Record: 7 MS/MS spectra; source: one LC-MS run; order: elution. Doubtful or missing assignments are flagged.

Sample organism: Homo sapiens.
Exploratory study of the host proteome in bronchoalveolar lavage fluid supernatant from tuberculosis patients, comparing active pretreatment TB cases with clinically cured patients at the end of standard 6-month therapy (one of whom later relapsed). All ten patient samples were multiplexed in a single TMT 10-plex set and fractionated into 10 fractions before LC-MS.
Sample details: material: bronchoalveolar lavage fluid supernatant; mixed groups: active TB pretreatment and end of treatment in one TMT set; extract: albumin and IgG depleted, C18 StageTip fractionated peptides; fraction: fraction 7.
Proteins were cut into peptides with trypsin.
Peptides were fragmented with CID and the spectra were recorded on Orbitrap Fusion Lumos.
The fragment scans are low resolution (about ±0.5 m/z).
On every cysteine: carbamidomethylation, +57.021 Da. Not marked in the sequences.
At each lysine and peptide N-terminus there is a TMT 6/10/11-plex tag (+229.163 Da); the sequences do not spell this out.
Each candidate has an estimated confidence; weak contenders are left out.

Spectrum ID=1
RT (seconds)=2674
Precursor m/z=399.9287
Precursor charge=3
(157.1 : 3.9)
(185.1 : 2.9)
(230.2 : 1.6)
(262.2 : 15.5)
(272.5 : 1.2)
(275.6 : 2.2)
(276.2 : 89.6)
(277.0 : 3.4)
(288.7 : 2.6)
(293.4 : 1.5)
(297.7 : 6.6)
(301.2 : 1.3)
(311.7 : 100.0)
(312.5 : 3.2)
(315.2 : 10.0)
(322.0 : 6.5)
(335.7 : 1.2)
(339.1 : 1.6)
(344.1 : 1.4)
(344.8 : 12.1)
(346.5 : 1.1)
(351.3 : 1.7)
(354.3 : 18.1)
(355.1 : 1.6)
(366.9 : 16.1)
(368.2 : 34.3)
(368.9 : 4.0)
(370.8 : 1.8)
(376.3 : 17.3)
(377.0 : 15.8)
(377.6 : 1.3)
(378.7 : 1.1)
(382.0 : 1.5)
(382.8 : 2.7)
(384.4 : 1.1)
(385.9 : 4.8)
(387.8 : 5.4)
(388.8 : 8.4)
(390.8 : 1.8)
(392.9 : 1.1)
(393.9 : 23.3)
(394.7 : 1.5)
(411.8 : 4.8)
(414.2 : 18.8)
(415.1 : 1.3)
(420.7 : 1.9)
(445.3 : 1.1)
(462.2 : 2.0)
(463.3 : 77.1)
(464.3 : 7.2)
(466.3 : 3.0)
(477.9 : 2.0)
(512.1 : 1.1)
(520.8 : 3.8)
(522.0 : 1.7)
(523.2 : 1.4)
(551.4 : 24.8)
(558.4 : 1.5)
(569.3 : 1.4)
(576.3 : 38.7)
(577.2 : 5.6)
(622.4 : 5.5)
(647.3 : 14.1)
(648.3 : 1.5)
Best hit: ALHALSK - 0.99
Modified residues: only the fixed ones | Error: -0.3 ppm | Share of listed intensity explained: 75% | Cleavage: one end was not made by the enzyme
Fragment assignments: 262.2 [y5+++], 276.2 [b3++], 288.7 [y3++], 311.7 [b4++], 315.2 [y4-H2O++], 368.2 [b5++], 376.3 [y1], 393.9 [precursor-H2O+++], 411.8 [b6++], 414.2 [b2], 415.1 [b2 13C], 463.3 [y2], 464.3 [y2 13C], 551.4 [b3], 576.3 [y3], 577.2 [y3 13C], 622.4 [b4], 647.3 [y4], 648.3 [y4 13C]

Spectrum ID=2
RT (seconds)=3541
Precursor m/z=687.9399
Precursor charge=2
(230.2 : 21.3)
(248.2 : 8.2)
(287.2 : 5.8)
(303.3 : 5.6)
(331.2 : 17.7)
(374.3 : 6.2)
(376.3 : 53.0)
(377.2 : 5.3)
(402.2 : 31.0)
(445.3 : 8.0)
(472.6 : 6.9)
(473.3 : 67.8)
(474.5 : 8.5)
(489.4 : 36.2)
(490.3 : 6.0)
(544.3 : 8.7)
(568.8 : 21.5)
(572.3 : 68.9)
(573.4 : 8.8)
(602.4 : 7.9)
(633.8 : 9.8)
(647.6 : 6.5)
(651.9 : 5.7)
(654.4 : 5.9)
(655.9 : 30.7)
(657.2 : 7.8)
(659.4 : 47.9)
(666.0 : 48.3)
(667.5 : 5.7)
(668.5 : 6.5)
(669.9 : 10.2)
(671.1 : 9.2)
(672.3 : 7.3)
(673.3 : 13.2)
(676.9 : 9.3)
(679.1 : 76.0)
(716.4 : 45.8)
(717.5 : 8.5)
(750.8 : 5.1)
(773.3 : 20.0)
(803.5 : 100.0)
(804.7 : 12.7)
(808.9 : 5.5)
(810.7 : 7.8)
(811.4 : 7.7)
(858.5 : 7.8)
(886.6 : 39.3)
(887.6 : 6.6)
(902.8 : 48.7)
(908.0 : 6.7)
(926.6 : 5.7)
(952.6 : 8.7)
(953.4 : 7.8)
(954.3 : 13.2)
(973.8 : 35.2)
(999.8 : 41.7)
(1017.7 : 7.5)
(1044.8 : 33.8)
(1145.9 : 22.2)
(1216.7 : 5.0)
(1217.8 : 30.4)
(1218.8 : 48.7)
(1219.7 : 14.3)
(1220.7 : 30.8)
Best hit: TAAVSGGIIK - 0.99
Modified residues: only the fixed ones | Error: +0.3 ppm | Share of listed intensity explained: 58% | Cleavage: one end was not made by the enzyme
Fragment assignments: 303.3 [a1], 331.2 [b1], 374.3 [a2], 376.3 [y1], 377.2 [y1 13C], 402.2 [b2], 445.3 [a3], 473.3 [b3], 474.5 [b3 13C], 489.4 [y2], 490.3 [y2 13C], 544.3 [a4], 572.3 [b4], 573.4 [b4 13C], 602.4 [y3], 659.4 [b5 or y4], 679.1 [precursor-H2O++], 716.4 [y5 or b6], 773.3 [b7], 803.5 [y6], 804.7 [y6 13C], 858.5 [a8], 886.6 [b8], 887.6 [b8 13C], 902.8 [y7], 1044.8 [y9]

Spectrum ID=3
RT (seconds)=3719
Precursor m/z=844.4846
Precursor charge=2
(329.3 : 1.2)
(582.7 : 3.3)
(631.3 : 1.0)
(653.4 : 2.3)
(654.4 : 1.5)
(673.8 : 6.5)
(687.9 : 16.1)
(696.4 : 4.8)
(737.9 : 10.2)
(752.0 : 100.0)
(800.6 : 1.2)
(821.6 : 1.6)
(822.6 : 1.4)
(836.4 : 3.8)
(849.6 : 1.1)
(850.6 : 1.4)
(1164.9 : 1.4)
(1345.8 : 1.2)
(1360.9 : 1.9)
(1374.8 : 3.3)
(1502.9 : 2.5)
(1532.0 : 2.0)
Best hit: VYKPCGPIQPA - 0.80
Fragment assignments: 329.3 [b1], 582.7 [b6++], 687.9 [b8++], 836.4 [precursor-NH3++], 849.6 [b3]

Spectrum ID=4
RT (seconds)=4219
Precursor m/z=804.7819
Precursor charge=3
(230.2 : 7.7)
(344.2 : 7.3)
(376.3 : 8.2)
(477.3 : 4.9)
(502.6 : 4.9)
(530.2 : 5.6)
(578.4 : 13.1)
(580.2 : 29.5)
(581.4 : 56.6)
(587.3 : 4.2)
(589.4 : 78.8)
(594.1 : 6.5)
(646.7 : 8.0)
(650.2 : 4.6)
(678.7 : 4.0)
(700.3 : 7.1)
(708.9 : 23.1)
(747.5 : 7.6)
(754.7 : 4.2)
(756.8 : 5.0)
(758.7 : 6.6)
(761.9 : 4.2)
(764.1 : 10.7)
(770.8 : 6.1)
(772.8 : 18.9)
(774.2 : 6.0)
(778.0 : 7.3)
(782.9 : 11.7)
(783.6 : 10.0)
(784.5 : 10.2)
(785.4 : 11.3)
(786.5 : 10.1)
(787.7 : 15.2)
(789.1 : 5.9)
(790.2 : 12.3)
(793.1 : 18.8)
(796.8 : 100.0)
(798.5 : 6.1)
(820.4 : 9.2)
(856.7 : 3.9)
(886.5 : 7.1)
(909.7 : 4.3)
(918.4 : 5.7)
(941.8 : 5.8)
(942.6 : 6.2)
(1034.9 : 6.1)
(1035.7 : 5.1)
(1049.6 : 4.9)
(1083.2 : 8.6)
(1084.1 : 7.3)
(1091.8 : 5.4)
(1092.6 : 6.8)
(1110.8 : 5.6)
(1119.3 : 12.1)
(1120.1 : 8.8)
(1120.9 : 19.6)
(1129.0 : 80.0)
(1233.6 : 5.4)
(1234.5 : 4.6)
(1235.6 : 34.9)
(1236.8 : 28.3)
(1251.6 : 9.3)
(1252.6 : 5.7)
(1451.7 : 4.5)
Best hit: NWGLSVYADKP(+15.99)ETTK - 0.75
Fragment assignments: 344.2 [b1], 376.3 [y1], 477.3 [y2], 530.2 [b2], 578.4 [y3], 587.3 [b3], 589.4 [y6++], 646.7 [y7++], 700.3 [b4], 764.1 [y9++], 796.8 [b10++], 820.4 [y5], 886.5 [b6], 1049.6 [b7], 1235.6 [b9]

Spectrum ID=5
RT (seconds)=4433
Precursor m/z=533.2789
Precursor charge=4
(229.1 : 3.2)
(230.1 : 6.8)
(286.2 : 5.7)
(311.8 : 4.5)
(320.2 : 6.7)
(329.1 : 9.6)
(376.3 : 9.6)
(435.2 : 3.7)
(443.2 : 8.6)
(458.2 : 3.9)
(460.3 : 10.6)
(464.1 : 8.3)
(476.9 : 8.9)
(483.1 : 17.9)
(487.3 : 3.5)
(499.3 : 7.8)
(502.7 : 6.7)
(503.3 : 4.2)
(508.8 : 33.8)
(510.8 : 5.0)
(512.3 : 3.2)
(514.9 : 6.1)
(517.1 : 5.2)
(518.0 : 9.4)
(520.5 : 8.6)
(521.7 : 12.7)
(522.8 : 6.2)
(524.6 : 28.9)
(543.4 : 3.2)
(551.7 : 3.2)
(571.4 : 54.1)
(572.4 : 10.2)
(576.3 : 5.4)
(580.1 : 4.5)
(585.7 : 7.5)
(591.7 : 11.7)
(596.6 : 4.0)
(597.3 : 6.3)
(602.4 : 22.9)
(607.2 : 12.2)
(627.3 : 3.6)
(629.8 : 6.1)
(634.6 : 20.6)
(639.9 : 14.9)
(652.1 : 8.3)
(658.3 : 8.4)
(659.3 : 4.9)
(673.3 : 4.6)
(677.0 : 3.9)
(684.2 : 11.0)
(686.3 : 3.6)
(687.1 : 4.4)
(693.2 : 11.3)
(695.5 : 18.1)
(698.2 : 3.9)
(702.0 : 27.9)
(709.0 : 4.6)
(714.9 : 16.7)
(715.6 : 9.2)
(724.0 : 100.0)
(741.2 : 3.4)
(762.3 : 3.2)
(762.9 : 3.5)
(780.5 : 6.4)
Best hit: VNQIGSVTESLQACK, carrying a calcium ion in place of two protons (+37.947 Da) at an undetermined site - 0.90
Fragment assignments: 329.1 [b1], 376.3 [y1], 443.2 [b2], 464.1 [b7++], 551.7 [y7++], 571.4 [b3], 572.4 [b3 13C], 602.4 [y8++], 607.2 [y3], 652.1 [y9++], 684.2 [b4], 695.5 [y10++], 724.0 [y11++], 741.2 [b5]

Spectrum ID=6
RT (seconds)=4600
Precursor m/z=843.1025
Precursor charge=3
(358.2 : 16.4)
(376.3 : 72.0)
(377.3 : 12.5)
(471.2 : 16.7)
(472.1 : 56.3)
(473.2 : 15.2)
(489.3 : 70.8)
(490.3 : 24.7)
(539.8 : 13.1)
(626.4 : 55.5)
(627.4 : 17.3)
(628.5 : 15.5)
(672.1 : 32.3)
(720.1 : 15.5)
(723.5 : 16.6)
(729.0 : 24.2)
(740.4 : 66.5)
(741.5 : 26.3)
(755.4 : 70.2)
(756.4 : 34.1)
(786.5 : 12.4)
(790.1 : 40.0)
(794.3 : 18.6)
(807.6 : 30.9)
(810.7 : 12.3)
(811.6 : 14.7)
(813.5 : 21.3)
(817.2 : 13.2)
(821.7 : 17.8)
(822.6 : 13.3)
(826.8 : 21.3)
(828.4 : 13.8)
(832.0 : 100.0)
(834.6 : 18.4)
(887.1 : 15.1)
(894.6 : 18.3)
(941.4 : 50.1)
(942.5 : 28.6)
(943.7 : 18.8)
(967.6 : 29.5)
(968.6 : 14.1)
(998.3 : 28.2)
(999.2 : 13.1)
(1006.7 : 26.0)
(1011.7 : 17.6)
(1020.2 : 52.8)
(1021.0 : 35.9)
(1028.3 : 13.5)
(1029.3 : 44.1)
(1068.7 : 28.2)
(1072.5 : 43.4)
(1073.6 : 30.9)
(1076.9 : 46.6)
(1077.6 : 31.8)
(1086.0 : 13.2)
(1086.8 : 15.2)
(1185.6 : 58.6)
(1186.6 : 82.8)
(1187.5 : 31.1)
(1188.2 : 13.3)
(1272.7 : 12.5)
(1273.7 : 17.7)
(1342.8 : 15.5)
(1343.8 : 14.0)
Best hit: QNPGEWMLSCQNLNHLK - 0.99
Modified residues: only the fixed ones | Error: -0.8 ppm | Share of listed intensity explained: 53% | Cleavage: one end was not made by the enzyme
Fragment assignments: 358.2 [b1], 376.3 [y1], 377.3 [y1 13C], 471.2 [y2-H2O or b6++], 472.1 [b2], 473.2 [b2 13C], 489.3 [y2], 490.3 [y2 13C], 626.4 [y3], 627.4 [y3 13C], 672.1 [y9++], 740.4 [y4], 741.5 [y4 13C], 755.4 [b5], 756.4 [b5 13C], 794.3 [y11++], 887.1 [y12++], 894.6 [b13++], 941.4 [b6], 942.5 [b6 13C], 967.6 [y6], 968.6 [y6 13C], 1020.2 [b15++], 1072.5 [b7], 1073.6 [b7 13C], 1086.0 [y16++], 1185.6 [b8], 1272.7 [b9], 1342.8 [y9], 1343.8 [y9 13C]

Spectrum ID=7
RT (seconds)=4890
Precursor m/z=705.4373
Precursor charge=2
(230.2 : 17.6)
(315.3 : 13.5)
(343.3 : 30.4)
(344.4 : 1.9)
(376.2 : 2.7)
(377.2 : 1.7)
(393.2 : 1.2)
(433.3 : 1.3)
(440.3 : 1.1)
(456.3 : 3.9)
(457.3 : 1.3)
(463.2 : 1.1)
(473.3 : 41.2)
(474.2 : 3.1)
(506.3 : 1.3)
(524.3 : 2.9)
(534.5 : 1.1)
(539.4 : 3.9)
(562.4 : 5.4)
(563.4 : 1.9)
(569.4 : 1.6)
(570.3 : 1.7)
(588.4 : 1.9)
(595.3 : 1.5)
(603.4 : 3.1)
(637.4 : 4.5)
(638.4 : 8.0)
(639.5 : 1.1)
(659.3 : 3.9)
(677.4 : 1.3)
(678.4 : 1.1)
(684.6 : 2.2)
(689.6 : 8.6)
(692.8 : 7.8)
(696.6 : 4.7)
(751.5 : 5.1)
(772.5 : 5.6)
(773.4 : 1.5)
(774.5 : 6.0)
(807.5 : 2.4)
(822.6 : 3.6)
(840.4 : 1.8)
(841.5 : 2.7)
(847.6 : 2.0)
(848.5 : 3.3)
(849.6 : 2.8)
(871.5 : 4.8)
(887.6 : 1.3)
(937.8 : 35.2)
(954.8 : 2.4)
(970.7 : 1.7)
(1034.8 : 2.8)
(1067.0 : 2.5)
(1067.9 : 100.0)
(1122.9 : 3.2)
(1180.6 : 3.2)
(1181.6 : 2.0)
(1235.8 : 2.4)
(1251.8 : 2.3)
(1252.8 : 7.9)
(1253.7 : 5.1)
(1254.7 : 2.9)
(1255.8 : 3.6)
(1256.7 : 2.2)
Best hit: LPVVLAN(+0.98)GQIR - 0.99
Modified residues: deamidation on N7 | Error: -0.3 ppm | Share of listed intensity explained: 66%
Fragment assignments: 315.3 [a1], 343.3 [b1], 440.3 [b2], 456.3 [y4-NH3], 457.3 [y4-NH3 13C], 473.3 [y4], 474.2 [y4 13C], 539.4 [b3], 638.4 [b4], 639.5 [b4 13C], 659.3 [y6], 696.6 [precursor-H2O++], 751.5 [b5], 772.5 [y7], 773.4 [y7 13C], 822.6 [b6], 871.5 [y8], 937.8 [b7], 1067.9 [y10], 1235.8 [b10]